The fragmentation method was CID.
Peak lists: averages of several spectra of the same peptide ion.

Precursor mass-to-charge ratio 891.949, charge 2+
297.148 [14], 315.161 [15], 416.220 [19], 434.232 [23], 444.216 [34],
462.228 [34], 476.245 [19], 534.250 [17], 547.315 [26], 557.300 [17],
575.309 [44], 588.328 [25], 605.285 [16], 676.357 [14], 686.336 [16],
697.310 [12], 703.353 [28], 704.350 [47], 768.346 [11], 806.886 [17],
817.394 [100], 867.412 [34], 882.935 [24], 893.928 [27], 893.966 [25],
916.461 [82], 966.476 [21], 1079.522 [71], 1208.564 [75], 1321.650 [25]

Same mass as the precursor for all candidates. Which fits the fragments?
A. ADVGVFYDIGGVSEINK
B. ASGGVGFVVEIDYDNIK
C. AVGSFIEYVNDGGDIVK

Option C, AVGSFIEYVNDGGDIVK.

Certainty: 99%
Marked peaks: y8 (817.394); y9 (916.461); y11 (1208.564); y10 (1079.522); b7 (704.350); b6 (575.309); b5-H2O (444.216); b8 (867.412); b5 (462.228); y7 (703.353); a6 (547.315); y12 (1321.650); y6 (588.328); parent-H2O(2+) (882.935); a5 (434.232); b9 (966.476); b6-H2O (557.300); y15(2+) (806.886); b7-H2O (686.336); b4 (315.161); b4-H2O (297.148); a7 (676.357)